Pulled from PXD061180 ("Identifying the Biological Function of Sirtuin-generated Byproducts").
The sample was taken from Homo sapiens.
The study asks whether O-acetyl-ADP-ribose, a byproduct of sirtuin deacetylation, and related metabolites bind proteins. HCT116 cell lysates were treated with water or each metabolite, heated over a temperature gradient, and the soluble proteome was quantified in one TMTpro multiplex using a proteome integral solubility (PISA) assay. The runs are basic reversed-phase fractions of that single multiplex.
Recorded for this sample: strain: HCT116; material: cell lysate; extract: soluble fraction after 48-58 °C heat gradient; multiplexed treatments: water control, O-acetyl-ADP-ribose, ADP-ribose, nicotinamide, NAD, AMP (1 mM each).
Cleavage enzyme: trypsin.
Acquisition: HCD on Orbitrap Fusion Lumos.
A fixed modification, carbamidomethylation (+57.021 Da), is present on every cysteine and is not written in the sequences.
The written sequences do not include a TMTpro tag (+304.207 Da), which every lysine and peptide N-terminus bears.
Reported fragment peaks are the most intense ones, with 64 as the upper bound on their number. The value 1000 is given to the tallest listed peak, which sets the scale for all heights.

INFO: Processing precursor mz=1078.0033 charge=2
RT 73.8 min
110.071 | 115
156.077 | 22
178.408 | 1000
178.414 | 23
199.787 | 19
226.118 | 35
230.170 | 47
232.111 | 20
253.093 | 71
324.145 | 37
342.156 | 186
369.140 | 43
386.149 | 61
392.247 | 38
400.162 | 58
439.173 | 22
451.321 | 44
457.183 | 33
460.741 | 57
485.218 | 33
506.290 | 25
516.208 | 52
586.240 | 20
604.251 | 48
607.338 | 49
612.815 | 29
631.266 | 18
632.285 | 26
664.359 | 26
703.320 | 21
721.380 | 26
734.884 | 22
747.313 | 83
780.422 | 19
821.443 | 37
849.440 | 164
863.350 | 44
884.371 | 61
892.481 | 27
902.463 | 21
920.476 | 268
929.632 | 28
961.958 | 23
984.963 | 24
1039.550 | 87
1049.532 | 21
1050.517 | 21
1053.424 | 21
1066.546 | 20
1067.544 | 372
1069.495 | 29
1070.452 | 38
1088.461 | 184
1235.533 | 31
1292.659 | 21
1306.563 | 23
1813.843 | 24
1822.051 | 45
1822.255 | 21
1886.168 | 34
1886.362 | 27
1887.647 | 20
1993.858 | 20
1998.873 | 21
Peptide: SNTGGQAFPQCVFDHW
Confidence in the match: 99%
Alternative assignments: none
Chemical formula: C90[13C]7H136N24[15N]2O28S; Intensity explained: 58%; From protein: Elongation factor 2 (EEF2, P13639); Organism: Homo sapiens; Order not fixed by the main ion series: P9-Q10, H15-W16
Assignments: {"342.156": "y2", "457.183": "y3", "604.251": "y4", "703.320": "y5", "863.350": "y6", "1088.461": "y8", "1235.533": "y9", "1306.563": "y10", "392.247": "b1", "506.290": "b2", "607.338": "b3", "664.359": "b4", "721.380": "b5", "849.440": "b6", "920.476": "b7", "1067.544": "b8", "1292.659": "b10", "1813.843": "b14", "324.145": "y2-H2O", "439.173": "y3-H2O", "586.240": "y4-H2O", "1070.452": "y8-H2O", "902.463": "b7-H2O", "1049.532": "b8-H2O", "1050.517": "b8-NH3", "821.443": "a6", "892.481": "a7", "1039.550": "a8", "1069.495": "p-NH3++", "226.118": "int. PQ", "253.093": "int. DH", "386.149": "int. PQC", "400.162": "int. FDH", "485.218": "int. PQCV", "632.285": "int. PQCVF", "747.313": "int. PQCVFD", "110.071": "imm H"}